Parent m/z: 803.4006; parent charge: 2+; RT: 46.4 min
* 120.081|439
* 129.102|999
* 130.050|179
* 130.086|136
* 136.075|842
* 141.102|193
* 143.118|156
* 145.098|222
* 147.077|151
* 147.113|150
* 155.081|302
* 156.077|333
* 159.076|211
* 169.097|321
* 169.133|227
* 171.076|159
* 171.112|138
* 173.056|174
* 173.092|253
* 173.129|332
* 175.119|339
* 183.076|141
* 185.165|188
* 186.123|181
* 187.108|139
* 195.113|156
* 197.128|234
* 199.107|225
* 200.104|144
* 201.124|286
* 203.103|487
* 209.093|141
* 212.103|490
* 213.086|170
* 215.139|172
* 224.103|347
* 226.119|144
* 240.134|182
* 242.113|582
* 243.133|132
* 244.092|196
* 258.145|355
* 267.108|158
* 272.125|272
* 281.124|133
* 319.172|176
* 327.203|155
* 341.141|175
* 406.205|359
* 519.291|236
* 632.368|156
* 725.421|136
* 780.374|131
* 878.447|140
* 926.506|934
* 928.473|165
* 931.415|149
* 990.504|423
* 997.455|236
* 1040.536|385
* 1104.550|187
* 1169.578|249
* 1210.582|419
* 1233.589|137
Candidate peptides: {"ATSLENPNM[Oxidation]LLSGSR": "very strong"}
Mods: oxidation on M9; Molecular formula: C65H112N20O25S; Mass error: +2.4 ppm; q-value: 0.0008; Precursor neutral mass: 1604.787 Da; Cleavage: one end was not made by the enzyme; Stretches of unproven order: A1-T2, S3-L4, P7-M9, G13-S14
Matched peaks: 175.119 = y1 | 319.172 = y3 | 406.205 = y4 | 519.291 = y5 | 632.368 = y6 | 990.504 = y9 | 1104.550 = y10 | 1233.589 = y11 | 173.092 = b2 | 926.506 = y9-64 | 155.081 = b2-18 | 242.113 = b3-18 | 145.098 = a2 | 240.134 = int(LSG-18) | 258.145 = int(LSG)

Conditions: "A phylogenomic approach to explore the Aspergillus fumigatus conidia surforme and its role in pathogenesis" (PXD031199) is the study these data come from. The sample: material: conidial surface peptides (trypsin shaving); medium: potato dextrose agar. The protease here was trypsin. The measurements were made on Q Exactive HF.